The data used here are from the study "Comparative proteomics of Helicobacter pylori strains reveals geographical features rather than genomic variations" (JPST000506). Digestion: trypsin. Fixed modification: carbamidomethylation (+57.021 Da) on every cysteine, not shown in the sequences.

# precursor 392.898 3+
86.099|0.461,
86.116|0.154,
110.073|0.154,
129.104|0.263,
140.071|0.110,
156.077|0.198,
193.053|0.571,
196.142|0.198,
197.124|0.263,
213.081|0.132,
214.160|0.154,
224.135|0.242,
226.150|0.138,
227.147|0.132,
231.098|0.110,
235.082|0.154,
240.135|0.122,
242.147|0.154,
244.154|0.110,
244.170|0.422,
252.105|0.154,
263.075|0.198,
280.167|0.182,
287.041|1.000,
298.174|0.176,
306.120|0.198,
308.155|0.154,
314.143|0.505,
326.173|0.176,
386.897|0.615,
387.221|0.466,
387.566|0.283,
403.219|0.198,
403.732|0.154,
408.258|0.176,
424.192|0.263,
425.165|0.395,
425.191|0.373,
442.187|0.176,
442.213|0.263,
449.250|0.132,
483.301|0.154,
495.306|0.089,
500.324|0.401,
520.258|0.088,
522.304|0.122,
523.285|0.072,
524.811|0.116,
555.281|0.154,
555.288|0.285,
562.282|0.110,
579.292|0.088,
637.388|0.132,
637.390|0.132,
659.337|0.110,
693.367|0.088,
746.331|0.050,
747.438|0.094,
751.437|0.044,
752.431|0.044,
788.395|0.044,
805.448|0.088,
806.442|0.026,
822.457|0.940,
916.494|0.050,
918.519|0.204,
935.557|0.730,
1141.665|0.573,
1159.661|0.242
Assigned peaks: 822.457 y7 | 935.557 y8 | 386.897 prec-18^3 | 387.221 prec-17^3 | 86.099 imm(L/I) | 244.170 y2 | 500.324 y4 | 129.104 y1-18 | 224.135 b2-18 | 918.519 y8-17 | 403.219 b7^2 | 408.258 b4-18 | 483.301 y4-17 | 110.073 imm(H) | 242.147 b2 | 637.388 y5 | 522.304 b5-18 | 524.811 y9^2 | 523.285 b5-17 | 916.494 b8-17 | 788.395 b7-17
What it could be:
  QLIANHQKPK, probability 99%
PTMs: none; Formula: C52H89N17O14; Calculated mass: 1175.6775 Da; Intensity explained: 39%; Observed mass: 1175.672 Da; Residues whose order the peaks leave open: A4-N5, P9-K10